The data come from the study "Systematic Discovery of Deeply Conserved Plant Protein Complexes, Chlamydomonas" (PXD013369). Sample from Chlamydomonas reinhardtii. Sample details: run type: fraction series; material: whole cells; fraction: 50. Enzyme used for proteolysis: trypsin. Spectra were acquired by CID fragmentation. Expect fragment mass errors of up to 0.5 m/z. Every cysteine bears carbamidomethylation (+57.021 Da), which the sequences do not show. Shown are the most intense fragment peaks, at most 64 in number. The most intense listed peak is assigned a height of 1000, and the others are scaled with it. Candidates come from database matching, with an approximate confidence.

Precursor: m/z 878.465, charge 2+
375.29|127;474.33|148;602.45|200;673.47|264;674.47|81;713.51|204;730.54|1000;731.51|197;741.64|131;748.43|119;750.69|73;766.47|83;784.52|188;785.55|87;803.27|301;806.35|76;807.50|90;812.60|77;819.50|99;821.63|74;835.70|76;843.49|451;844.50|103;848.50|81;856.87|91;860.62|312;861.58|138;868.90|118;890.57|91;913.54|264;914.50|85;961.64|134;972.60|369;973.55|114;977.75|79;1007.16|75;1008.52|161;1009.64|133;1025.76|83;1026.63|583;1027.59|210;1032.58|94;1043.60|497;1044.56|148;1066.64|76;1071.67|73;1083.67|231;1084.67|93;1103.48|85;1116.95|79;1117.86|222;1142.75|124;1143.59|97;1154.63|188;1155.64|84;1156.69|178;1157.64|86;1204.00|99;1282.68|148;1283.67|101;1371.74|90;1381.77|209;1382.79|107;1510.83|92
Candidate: AALESQLAELGAQVEAR [secure]
Formula: C74H126N22O27
Intensity explained: 69%
Cleavages seen: 12 of 16
Organism: Chlamydomonas reinhardtii
Observed mass: 1754.915 Da
Fragment ions: y3 = 375.29; y4 = 474.33; y5 = 602.45; y6 = 673.47; y6 iso1 = 674.47; b7 = 713.51; y7 = 730.54; y7 iso1 = 731.51; b8-H2O = 766.47; b8 = 784.52; b8 iso1 = 785.55; y15++ = 807.50; y8 = 843.49; y8 iso1 = 844.50; b9 = 913.54; b9 iso1 = 914.50; y9 = 972.60; y9 iso1 = 973.55; b10-H2O = 1008.52; b10 = 1026.63; b10 iso1 = 1027.59; y10 = 1043.60; y10 iso1 = 1044.56; b11-NH3 = 1066.64; b11 = 1083.67; b11 iso1 = 1084.67; b12 = 1154.63; b12 iso1 = 1155.64; y11 = 1156.69; y11 iso1 = 1157.64; b13 = 1282.68; b13 iso1 = 1283.67; y13 = 1371.74; b14 = 1381.77; b14 iso1 = 1382.79; b15 = 1510.83